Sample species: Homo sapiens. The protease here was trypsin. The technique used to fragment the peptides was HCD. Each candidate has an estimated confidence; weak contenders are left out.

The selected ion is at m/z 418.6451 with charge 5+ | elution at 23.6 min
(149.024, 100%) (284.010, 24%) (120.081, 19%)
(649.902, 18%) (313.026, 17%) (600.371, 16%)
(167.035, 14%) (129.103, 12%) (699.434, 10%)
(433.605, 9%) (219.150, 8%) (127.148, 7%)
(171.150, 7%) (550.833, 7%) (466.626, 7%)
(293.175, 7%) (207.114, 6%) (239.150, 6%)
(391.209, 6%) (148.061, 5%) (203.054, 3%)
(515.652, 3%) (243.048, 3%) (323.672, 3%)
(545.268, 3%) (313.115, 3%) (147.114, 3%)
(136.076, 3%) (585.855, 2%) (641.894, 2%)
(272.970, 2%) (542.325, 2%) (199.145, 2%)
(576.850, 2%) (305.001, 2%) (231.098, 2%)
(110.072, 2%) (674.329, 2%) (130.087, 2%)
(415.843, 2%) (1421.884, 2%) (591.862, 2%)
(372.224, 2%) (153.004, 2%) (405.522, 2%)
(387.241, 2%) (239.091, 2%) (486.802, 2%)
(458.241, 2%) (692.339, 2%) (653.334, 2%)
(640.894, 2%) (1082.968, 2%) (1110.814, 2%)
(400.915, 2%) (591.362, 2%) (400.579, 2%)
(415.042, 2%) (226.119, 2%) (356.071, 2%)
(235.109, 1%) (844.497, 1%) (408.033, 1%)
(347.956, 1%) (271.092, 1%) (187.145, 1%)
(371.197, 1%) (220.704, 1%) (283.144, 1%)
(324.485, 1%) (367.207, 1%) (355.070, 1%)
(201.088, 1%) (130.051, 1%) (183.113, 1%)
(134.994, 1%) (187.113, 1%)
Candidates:
- GKGASGSFVVVQKSRKTPQK (very high)
Chemical formula: C91H157N29O27; Mass error: +4.2 ppm; Intensity explained: 32%; Bond coverage: 10 of 19; Source protein: Heterochromatin protein 1-binding protein 3 (HP1BP3, Q5SSJ5); Protein's organism: Homo sapiens; Observed mass: 2088.189 Da; Stretches of unproven order: G1-G6, S14-T17, P18-Q19
Peak assignments: 120.081: immonium F, 129.103: y1-H2O+, 130.087: y1-NH3+, 147.114: y1+, 226.119: b3-NH3+, 372.224: y3+, 400.579: y10+++, 400.915: y10+++ M+1, 415.042: precursor-H2O^5, 433.605: y11+++, 458.241: b6+, 466.626: y12+++, 486.802: y8++, 515.652: y13+++, 542.325: y9-NH3++, 545.268: b7+, 550.833: y9++, 591.362: y10-H2O++, 591.862: y10-NH3++, 600.371: y10++, 640.894: y11-H2O++, 649.902: y11++, 674.329: b8-H2O+, 692.339: b8+, 699.434: y12++, 844.497: y7+